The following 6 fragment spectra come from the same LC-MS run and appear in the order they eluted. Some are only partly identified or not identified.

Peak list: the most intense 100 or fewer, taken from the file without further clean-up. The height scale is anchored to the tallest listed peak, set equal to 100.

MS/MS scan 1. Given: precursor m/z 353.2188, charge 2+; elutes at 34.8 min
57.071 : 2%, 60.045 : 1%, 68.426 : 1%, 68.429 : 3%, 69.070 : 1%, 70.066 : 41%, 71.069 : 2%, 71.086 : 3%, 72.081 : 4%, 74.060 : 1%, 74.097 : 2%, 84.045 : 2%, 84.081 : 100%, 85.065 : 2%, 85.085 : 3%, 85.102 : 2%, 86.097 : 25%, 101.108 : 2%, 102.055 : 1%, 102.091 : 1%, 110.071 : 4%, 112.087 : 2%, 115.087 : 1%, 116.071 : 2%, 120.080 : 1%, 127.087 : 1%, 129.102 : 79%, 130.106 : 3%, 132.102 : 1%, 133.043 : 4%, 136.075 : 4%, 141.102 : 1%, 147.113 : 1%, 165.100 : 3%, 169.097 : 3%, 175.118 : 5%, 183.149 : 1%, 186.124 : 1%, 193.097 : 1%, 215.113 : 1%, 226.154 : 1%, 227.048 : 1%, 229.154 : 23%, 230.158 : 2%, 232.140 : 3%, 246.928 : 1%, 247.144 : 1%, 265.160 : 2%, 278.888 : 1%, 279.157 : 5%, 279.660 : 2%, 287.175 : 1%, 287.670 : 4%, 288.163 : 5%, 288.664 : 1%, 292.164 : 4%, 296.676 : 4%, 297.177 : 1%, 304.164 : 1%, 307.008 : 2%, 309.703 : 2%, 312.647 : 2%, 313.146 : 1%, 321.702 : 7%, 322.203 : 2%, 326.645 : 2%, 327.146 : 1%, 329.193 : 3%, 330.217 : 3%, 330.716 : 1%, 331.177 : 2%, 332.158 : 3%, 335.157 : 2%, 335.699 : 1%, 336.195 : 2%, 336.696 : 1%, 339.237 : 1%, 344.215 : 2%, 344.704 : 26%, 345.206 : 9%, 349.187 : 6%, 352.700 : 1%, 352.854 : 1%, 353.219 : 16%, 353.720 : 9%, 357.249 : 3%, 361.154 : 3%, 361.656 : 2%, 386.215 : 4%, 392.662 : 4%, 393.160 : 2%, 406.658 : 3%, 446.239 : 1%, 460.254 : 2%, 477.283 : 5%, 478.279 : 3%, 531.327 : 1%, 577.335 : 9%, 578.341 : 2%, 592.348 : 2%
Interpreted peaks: nothing assigned
Candidates: not identified
Observed mass: 704.423 Da

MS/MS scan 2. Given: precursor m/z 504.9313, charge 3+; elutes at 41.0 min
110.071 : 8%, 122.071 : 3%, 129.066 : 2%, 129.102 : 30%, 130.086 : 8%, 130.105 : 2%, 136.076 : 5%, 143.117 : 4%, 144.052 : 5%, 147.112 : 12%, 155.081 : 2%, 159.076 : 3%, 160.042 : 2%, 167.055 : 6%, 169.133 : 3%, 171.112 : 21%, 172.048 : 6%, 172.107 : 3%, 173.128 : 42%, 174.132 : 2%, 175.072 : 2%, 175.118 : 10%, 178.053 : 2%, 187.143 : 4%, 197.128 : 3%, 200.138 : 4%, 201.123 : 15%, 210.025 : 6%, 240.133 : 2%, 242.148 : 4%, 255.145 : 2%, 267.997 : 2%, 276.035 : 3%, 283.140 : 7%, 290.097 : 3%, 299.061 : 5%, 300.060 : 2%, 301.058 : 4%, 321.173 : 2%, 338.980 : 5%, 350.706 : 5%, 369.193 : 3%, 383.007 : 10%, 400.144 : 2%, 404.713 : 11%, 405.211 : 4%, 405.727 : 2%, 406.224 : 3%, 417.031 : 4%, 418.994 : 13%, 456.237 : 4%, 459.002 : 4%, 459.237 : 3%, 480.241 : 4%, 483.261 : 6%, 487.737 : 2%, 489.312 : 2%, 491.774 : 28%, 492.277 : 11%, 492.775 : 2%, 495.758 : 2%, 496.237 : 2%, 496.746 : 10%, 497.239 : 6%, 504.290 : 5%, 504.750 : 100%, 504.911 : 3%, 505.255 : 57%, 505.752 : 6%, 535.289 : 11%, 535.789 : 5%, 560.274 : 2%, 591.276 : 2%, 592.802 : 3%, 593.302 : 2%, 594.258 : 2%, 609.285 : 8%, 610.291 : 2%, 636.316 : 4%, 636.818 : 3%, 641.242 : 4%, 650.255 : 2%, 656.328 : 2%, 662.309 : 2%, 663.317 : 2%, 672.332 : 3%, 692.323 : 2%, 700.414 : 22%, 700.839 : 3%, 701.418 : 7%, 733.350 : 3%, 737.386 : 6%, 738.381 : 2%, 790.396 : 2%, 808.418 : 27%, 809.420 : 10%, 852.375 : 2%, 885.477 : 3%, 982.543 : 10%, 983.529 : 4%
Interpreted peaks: 175.118 y1 +R, 489.312 y4 +SVK, 700.414 y6 +PN, 350.706 y6++, 885.477 y8 +GQ, 982.543 y9 +P, 491.774 y9++, 535.289 y10++ +S, 592.802 y11++ +N[+0.9840], 636.316 y12++ +S, 171.112 b2 +LG, 242.148 b3 +A, 405.727 y7-H2O++, 406.224 y7-NH3++, 483.261 y9-NH3++, 143.117 a2, 283.140 int(PGQ), 290.097 int(SN[+0.9840]S), 492.277 y9++ isotope, 492.775 y9++ 2nd isotope, 535.789 y10++ isotope, 593.302 y11++ isotope, 636.818 y12++ isotope, 701.418 y6 isotope
Candidates:
#1 LGASN[+0.9840]SPGQPNSVKR - 0.99
Observed mass: 1511.772 Da

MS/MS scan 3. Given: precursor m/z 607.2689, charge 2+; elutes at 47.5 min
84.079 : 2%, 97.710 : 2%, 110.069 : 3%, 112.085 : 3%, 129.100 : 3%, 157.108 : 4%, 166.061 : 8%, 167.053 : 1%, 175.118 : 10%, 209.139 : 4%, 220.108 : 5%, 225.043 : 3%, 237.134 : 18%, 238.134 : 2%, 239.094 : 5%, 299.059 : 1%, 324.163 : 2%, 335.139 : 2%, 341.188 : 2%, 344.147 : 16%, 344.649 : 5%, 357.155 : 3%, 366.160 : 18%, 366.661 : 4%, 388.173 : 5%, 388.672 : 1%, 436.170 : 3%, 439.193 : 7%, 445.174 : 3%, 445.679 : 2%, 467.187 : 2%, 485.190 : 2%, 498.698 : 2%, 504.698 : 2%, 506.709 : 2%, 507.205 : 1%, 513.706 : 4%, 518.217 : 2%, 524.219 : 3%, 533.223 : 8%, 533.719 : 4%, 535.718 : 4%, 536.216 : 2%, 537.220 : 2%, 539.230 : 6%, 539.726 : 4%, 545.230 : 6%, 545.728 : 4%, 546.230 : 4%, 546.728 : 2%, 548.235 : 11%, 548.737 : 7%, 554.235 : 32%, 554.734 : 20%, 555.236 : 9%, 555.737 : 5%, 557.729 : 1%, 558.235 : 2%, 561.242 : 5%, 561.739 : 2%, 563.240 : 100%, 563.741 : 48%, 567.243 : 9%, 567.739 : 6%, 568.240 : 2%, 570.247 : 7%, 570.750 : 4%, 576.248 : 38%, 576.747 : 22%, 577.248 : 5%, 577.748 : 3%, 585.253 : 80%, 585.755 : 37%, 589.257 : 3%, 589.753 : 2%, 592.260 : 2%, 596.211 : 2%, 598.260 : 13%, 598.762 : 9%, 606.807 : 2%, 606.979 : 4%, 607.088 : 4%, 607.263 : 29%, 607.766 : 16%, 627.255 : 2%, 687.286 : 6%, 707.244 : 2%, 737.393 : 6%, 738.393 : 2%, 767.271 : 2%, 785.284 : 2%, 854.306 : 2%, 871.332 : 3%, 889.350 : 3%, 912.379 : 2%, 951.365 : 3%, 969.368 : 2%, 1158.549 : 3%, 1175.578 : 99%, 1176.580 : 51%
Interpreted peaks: 175.118 y1 +R, 737.393 y7, 557.729 y10++ +HSD[+37.9469], 237.134 b2 +VH, 324.163 b3 +S, 157.108 y1-H2O, 707.244 b6-H2O, 209.139 a2, 598.260 p-H2O++, 607.263 p++, 110.069 H immonium, 112.085 R-NH3 immonium, 558.235 y10++ isotope, 598.762 p-H2O++ isotope, 607.766 p++ isotope, 738.393 y7 isotope
Candidates:
#1 VHSDFTAAATR + a calcium ion in place of two protons (+37.947 Da) (site open) - 0.40
Observed mass: 1212.523 Da

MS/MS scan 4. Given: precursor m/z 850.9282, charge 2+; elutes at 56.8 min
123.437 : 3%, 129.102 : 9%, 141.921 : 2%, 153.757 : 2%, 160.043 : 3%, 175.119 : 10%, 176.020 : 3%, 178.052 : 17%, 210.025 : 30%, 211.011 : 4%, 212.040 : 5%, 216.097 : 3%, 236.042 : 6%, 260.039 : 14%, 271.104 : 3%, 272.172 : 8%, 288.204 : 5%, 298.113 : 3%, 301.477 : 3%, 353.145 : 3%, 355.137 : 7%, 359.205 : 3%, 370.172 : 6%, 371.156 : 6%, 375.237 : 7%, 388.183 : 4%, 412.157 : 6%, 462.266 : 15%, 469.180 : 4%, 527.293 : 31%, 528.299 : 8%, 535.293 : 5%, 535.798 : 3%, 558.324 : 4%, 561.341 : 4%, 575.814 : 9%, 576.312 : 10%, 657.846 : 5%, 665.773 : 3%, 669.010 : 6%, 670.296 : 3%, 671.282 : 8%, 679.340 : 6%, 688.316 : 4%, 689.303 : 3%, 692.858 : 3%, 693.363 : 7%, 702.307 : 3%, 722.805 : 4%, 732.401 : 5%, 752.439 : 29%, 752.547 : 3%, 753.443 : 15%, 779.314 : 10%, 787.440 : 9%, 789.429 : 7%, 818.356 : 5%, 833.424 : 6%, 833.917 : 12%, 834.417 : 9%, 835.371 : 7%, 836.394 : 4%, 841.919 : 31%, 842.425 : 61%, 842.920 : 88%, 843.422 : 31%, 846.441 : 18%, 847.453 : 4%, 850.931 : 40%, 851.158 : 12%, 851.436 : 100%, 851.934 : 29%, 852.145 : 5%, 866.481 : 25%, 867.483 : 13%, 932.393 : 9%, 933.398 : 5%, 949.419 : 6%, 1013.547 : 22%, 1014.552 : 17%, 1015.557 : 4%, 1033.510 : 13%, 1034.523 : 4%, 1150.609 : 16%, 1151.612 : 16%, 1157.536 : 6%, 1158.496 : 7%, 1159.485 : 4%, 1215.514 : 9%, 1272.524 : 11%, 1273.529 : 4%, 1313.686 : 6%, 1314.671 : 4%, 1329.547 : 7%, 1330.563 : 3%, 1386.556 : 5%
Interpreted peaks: 175.119 y1 +R, 272.172 y2 +P, 359.205 y3 +S, 527.293 y5 +PA, 752.439 y7 +PK, 866.481 y8 +N, 1013.547 y9 +F, 1150.609 y10 +H, 575.814 y10++, 1313.686 y11 +Y, 692.858 y12++ +A, 216.097 b2 +QS, 388.183 b4 +TA, 835.371 b7 +YHF, 949.419 b8 +N, 370.172 b4-H2O, 371.156 b4-NH3, 670.296 b6-H2O, 671.282 b6-NH3, 818.356 b7-NH3, 932.393 b8-NH3, 1157.536 b10-NH3, 841.919 p-H2O++, 842.425 p-NH3++, 850.931 p++, 528.299 y5 isotope, 576.312 y10++ isotope, 753.443 y7 isotope, 842.920 p-NH3++ isotope, 843.422 p-NH3++ 2nd isotope, 867.483 y8 isotope, 933.398 b8-NH3 isotope, 1014.552 y9 isotope, 1015.557 y9 2nd isotope, 1151.612 y10 isotope
Candidates:
#1 QSTAYHFNPKPASPR - 0.99
Observed mass: 1699.842 Da | Specificity: one end was not made by the enzyme

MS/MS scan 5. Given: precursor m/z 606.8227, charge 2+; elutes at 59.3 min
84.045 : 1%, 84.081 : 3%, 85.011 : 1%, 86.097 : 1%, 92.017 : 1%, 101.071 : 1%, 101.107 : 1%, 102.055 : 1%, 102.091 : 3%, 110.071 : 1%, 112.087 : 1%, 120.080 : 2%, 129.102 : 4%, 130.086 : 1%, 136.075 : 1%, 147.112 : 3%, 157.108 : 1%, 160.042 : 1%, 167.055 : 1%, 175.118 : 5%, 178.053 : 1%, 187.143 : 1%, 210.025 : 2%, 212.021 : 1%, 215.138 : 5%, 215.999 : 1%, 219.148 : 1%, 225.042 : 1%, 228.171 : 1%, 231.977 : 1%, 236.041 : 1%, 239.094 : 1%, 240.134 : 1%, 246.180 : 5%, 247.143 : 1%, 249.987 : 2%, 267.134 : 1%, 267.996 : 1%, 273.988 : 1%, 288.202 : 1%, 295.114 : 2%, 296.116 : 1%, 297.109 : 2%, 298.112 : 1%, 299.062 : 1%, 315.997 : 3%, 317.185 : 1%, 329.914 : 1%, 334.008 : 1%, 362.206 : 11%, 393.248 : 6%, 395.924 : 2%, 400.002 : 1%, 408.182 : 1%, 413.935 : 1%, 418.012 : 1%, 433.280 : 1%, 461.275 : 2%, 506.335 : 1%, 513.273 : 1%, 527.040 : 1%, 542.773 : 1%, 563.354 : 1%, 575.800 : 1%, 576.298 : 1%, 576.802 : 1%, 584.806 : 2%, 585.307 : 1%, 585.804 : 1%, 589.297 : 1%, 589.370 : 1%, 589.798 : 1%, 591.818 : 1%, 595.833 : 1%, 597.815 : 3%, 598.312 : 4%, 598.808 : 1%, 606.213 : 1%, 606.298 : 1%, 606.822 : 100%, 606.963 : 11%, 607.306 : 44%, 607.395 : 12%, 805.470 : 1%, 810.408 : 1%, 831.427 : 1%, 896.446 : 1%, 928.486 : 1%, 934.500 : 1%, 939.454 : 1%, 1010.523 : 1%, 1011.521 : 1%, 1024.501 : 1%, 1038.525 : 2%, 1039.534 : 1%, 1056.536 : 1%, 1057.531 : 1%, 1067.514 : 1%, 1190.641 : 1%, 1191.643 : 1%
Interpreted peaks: 175.118 y1 +R, 288.202 y2 +L, 542.773 y9++, 408.182 b3 +KQE[+21.9819], 1038.525 b9, 157.108 y1-H2O, 939.454 y8-NH3, 1067.514 y9-NH3, 240.134 b2-NH3, 101.107 a1, 1010.523 a9, 597.815 p-H2O++, 598.312 p-NH3++, 606.822 p++, 84.045 Q-NH3 immonium, 84.081 K-NH3 immonium, 86.097 L/I immonium, 101.071 Q immonium, 112.087 R-NH3 immonium, 598.808 p-NH3++ isotope, 1011.521 a9 isotope, 1039.534 b9 isotope
Candidates:
#1 KQESTVMVLR with a sodium ion in place of a proton (+21.982 Da) (unlocalised) - 0.55
Observed mass: 1211.631 Da

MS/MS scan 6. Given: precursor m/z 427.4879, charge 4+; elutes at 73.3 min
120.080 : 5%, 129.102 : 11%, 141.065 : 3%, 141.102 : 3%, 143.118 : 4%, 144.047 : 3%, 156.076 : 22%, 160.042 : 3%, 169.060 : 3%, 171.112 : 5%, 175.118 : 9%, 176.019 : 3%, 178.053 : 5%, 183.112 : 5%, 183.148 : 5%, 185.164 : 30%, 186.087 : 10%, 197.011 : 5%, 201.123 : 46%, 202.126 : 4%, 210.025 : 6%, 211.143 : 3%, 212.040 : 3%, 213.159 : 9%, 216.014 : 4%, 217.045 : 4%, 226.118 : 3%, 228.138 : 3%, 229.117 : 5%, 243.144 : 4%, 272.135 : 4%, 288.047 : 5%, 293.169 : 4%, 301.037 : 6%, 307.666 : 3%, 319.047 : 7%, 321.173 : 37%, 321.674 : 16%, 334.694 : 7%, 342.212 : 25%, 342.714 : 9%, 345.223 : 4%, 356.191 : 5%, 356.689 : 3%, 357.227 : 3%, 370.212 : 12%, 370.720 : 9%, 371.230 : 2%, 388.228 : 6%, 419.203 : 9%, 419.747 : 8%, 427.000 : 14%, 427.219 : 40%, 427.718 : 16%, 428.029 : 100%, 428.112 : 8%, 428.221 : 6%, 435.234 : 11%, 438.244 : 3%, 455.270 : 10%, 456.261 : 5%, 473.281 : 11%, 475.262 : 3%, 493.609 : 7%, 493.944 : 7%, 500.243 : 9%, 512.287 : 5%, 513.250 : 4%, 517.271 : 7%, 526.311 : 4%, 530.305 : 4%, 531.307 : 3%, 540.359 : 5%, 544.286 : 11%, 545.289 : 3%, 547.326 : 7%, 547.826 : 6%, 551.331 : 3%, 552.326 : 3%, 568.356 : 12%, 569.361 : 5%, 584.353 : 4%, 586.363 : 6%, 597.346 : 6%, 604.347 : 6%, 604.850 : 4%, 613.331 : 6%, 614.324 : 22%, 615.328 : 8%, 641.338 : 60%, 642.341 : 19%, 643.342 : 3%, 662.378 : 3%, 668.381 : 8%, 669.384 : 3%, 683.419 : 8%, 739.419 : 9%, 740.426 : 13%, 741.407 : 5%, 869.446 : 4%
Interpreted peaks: nothing assigned
Candidates: unidentified
Observed mass: 1705.922 Da

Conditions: Species in the dataset: Homo sapiens and Mus musculus. Cleaved with trypsin. MS instrument: Q Exactive.